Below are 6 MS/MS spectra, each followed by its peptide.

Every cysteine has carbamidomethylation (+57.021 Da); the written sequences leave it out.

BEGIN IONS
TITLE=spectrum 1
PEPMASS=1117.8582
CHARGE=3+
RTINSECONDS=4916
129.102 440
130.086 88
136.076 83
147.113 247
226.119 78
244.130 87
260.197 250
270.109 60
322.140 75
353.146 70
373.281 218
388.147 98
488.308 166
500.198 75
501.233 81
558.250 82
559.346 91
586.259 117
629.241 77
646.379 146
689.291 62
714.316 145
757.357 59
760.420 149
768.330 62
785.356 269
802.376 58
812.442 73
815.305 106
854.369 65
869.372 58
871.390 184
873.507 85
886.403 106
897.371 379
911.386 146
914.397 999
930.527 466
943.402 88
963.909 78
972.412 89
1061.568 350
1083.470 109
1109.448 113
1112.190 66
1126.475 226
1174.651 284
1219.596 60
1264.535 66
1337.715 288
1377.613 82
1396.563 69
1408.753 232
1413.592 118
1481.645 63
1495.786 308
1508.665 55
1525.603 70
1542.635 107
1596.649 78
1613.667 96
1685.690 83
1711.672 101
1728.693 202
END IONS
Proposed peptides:
  [+43.0058]-QREEQAEPDGTEEADKSAYLMGLNSADLLK	very high, 99%
Chemical formula: C139H223N39O55S
Matched intensity: 85%
Backbone bonds with an ion: 23 of 29
Protein match: Myosin-7 (MYH7, P12883)
Residues: 368-397
Assignments: y1-18 (129.10), y1-17 (130.09), Imm-Y (136.08), y1 (147.11), int DK (244.13), y2 (260.20), int PDG (270.11), int SAY (322.14), y3 (373.28), int NSAD (388.15), y4 (488.31), int PDGTE (500.20), y5 (559.35), b4 (586.26), int PDGTEE (629.24), y6 (646.38), b5 (714.32), a6 (757.36), y7 (760.42), b6-17 (768.33), b6 (785.36), y15^2+ (812.44), y8 (873.51), a7 (886.40), b7-17 (897.37), b7 (914.40), y9 (930.53), b17-17^2+ (963.91), b17^2+ (972.41), y10 (1061.57), b9-17 (1109.45), precursor-17^3+ (1112.19), b9 (1126.48), y11 (1174.65), y23^2+ (1219.60), y12 (1337.72), b12-17 (1396.56), y13 (1408.75), b12 (1413.59), b27-17^2+ (1481.65), y14 (1495.79), b13-17 (1525.60), b13 (1542.64), b14-17 (1596.65), b14 (1613.67), b15-17 (1711.67), b15 (1728.69)

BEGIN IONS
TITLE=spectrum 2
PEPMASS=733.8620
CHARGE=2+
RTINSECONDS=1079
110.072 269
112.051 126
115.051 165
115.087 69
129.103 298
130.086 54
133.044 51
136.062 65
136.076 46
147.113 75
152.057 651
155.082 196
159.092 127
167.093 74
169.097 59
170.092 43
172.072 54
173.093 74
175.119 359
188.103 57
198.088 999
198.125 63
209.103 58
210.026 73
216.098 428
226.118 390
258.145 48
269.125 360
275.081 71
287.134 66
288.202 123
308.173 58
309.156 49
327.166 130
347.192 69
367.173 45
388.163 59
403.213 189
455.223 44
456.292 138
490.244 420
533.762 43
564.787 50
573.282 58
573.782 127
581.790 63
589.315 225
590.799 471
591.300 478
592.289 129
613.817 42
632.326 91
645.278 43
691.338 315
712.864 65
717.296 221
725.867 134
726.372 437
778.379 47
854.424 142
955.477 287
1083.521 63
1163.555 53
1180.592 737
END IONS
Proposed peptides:
  [+43.0058]-ATAPQTQHVSPMR	very high, 99%
Chemical formula: C60H99N21O20S
Matched intensity: 67%
Backbone bonds with an ion: 10 of 12
Protein match: Elongation factor 1-delta (EEF1D, P29692)
Residues: 124-136
Assignments: Imm-H (110.07), b1 (115.05), int TA-18 (155.08), int AP (169.10), int TA (173.09), y1 (175.12), a2 (188.10), b2-18 (198.09), int PQ-28 (198.13), b2 (216.10), int PQ (226.12), b3-18 (269.13), b3 (287.13), int PQT-18 (309.16), int PQT (327.17), int TQH (367.17), y3 (403.21), int PQTQ (455.22), y4 (490.24), y9-17^2+ (533.76), y10-18^2+ (581.79), y5 (589.32), y10^2+ (590.80), y10^2+ 13C (591.30), int PQTQH (592.29), y6 (726.37), y7 (854.42), y8 (955.48), y10-17 (1163.56), y10 (1180.59)

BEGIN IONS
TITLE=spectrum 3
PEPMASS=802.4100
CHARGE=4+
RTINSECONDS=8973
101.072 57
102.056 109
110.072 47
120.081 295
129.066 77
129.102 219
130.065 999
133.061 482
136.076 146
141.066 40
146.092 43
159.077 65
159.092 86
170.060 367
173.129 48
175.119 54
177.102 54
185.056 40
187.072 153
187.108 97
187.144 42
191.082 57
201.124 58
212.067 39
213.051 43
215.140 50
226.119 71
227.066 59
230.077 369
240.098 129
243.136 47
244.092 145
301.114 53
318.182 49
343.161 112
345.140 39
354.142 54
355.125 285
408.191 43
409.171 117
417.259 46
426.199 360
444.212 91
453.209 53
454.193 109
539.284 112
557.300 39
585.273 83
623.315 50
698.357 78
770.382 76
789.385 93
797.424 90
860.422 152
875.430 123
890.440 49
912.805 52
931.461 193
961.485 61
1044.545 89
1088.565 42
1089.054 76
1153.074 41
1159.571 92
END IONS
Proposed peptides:
  QQDVLGFLEANKIGFEEKDIAANEENRK with an M+1 precursor	high, 90%
Chemical formula: C139H221N39O48
Matched intensity: 32%
Backbone bonds with an ion: 8 of 27
Protein match: Adapter SH3BGRL (SH3BGRL, O75368)
Residues: 20-47
Assignments: a1 (101.07), Imm-E (102.06), Imm-F (120.08), y1-18 (129.10), b2-17 (240.10), int LGF (318.18), int QDV (343.16), b3-18 (354.14), b3-17 (355.13), y3 (417.26), b4-18 (453.21), b4-17 (454.19), b6-18 (623.32), b7-18 (770.38), y6 (789.39), y7 (860.42), y15^2+ (875.43), y8 (931.46), y9 (1044.55), y20^2+ (1153.07), y10 (1159.57)

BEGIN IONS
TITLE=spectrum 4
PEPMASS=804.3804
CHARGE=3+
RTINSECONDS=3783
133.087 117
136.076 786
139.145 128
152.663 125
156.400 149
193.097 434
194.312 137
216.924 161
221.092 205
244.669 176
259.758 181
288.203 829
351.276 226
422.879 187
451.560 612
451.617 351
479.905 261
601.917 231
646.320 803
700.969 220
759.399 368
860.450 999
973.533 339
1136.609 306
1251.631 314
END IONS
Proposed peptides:
  GYEQFAYDGKDYLTLNEDLR with an M+1 precursor	high, 90%
Chemical formula: C108H156N26O37
Matched intensity: 62%
Backbone bonds with an ion: 8 of 19
Protein match: HLA class I histocompatibility antigen, alpha chain E (HLA-E, P13747)
Residues: 133-152
Assignments: Imm-Y (136.08), a2 (193.10), b2 (221.09), y2 (288.20), y5 (646.32), y6 (759.40), y7 (860.45), y8 (973.53), y9 (1136.61), y10 (1251.63)

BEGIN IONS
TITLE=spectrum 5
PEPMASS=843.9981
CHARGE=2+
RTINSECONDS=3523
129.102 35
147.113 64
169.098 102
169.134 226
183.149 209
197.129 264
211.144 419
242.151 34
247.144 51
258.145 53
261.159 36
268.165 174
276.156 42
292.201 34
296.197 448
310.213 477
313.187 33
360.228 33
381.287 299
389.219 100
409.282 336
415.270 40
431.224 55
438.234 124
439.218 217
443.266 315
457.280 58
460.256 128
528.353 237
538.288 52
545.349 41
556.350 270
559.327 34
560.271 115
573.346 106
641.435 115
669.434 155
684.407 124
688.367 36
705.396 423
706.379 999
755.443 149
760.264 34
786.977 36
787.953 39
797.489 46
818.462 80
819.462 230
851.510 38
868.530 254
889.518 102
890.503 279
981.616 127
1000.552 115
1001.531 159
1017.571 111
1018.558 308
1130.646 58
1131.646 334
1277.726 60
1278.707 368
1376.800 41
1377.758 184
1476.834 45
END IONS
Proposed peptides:
  LPVVFLQAIPAVYQ[+0.9840]K	very high, 99%
Chemical formula: C83H131N17O20
Matched intensity: 81%
Backbone bonds with an ion: 12 of 14
Protein match: Sentrin-specific protease 6 (SENP6, Q9GZR1)
Residues: 502-516
Assignments: y1-18 (129.10), y1 (147.11), int PA (169.10), int PV-28 (169.13), a2 (183.15), int PV (197.13), b2 (211.14), int LQ (242.15), int VF (247.14), y2-18 (258.15), int FL (261.16), int PAV (268.17), y2 (276.16), b3-18 (292.20), int PVV (296.20), b3 (310.21), int LQA (313.19), int VFL (360.23), a4 (381.29), int FLQ (389.22), b4 (409.28), y3 (439.22), int PVVF (443.27), int FLQA (460.26), a5 (528.35), y4 (538.29), b5 (556.35), int PAVYQ[+0.9840] (560.27), a6 (641.44), b6 (669.43), int PVVFLQ (684.41), y6 (706.38), b7 (797.49), y7 (819.46), b8-17 (851.51), b8 (868.53), y8 (890.50), b9 (981.62), y9-17 (1001.53), y9 (1018.56), y10 (1131.65), y11 (1278.71)

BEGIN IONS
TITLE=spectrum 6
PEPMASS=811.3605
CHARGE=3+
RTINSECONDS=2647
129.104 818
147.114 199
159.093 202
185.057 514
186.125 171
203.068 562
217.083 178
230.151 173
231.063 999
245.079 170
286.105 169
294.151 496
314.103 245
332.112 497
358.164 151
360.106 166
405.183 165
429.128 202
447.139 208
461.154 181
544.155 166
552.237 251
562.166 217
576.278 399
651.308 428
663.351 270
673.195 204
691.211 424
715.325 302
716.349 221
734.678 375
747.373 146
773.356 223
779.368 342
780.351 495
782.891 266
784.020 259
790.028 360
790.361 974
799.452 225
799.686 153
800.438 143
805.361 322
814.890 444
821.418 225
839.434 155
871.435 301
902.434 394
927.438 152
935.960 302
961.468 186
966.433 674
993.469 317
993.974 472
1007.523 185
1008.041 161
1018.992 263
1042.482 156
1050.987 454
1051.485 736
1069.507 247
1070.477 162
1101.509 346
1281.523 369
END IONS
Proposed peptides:
  DDTDDEIAKYDGKWEVEEM[+15.9949]K	very high, 99%
Chemical formula: C103H154N24O42S
Matched intensity: 85%
Backbone bonds with an ion: 15 of 19
Protein match: Calnexin (CANX, P27824)
Residues: 91-110
Assignments: y1-18 (129.10), y1 (147.11), Imm-W (159.09), int GK (186.13), a2 (203.07), int DT (217.08), y2-64 (230.15), b2 (231.06), int DE (245.08), y2 (294.15), b3-18 (314.10), b3 (332.11), int DEI (358.16), int DDE (360.11), y3-18 (405.18), b4-18 (429.13), b4 (447.14), int TDDE (461.15), b5-18 (544.16), y4 (552.24), b5 (562.17), y9^2+ (576.28), y5 (651.31), b6-18 (673.20), b6 (691.21), y11^2+ (715.33), y6-64 (716.35), y18^3+ (734.68), y12-64^2+ (747.37), y12^2+ (779.37), y6 (780.35), y13-64^2+ (782.89), precursor-64^3+ (790.03), precursor-64^3+ 13C (790.36), precursor-18^3+ (805.36), y13^2+ (814.89), y14-64^2+ (839.43), y14^2+ (871.44), y7-64 (902.43), y15-17^2+ (927.44), y15^2+ (935.96), y16-64^2+ (961.47), y7 (966.43), y16^2+ (993.47), y16^2+ 13C (993.97), y17^2+ (1050.99), y17^2+ 13C (1051.49), y18-64^2+ (1069.51), y18^2+ (1101.51), b11 (1281.52)

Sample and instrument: The specimen is from Homo sapiens. Proteolytic enzyme: trypsin. Fragmentation was done with HCD.